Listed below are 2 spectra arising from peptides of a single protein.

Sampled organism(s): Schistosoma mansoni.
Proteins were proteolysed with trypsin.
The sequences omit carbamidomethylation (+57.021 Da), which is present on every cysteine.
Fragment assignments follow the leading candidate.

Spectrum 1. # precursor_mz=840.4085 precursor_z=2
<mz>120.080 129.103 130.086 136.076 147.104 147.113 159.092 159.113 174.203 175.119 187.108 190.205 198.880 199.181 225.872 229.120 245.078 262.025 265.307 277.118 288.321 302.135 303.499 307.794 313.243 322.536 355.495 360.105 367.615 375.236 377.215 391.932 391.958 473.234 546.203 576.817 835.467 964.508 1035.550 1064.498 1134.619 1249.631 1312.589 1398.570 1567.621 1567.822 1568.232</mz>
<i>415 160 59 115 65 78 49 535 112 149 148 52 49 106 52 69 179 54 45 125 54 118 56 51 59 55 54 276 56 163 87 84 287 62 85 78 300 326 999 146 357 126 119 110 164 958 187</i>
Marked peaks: 175.119 -> y1 +R | 375.236 -> y3 +SL | 835.467 -> y7 | 964.508 -> y8 +E | 1035.550 -> y9 +A | 1134.619 -> y10 +V | 1249.631 -> y11 +D | 187.108 -> b2 +SV | 302.135 -> b3 +D | 546.203 -> b5 +ED | 473.234 -> y4-NH3 | 159.113 -> a2 | 245.078 -> internal-DE | 277.118 -> internal-EF | 360.105 -> internal-DED | 120.080 -> immonium F
Assignment: SVDEDVAEFVVDSLR
Probability: 0.99

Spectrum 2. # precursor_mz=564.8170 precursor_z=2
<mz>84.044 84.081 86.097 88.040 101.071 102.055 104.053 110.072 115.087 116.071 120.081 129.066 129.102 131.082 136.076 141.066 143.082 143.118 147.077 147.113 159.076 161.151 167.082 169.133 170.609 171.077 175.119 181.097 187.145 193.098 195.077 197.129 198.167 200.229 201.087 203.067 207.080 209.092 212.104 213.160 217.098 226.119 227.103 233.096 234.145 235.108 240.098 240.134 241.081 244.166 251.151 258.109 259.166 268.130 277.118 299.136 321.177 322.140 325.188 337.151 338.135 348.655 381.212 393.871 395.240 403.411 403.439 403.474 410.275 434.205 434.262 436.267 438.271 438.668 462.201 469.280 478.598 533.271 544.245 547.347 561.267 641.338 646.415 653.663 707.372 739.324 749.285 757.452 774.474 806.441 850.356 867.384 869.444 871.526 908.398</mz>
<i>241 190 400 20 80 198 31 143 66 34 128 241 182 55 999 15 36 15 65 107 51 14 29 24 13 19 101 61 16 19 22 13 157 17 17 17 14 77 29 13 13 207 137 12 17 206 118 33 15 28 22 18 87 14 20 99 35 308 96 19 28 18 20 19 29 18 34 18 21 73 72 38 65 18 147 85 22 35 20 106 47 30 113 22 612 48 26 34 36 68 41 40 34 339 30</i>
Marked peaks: 147.113 -> y1 +K | 234.145 -> y2 +S | 321.177 -> y3 +S | 434.262 -> y4 +L | 547.347 -> y5 +L | 646.415 -> y6 +V | 774.474 -> y7 +Q | 871.526 -> y8 +P | 436.267 -> y8++ | 258.109 -> b2 +EQ | 129.102 -> y1-H2O | 757.452 -> y7-NH3 | 240.098 -> b2-H2O | 241.081 -> b2-NH3 | 337.151 -> b3-H2O | 338.135 -> b3-NH3 | 102.055 -> a1 | 325.188 -> internal-PQV | 438.271 -> internal-PQVL | 84.044 -> immonium E-H2O | 84.081 -> immonium K-NH3 | 86.097 -> immonium L/I | 101.071 -> immonium Q
Assignment: EQPQVLLSSK
Probability: 0.99

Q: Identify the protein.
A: Putative brefeldin A-inhibited guanine nucleotide-exchange protein (A0A3Q0KMF2).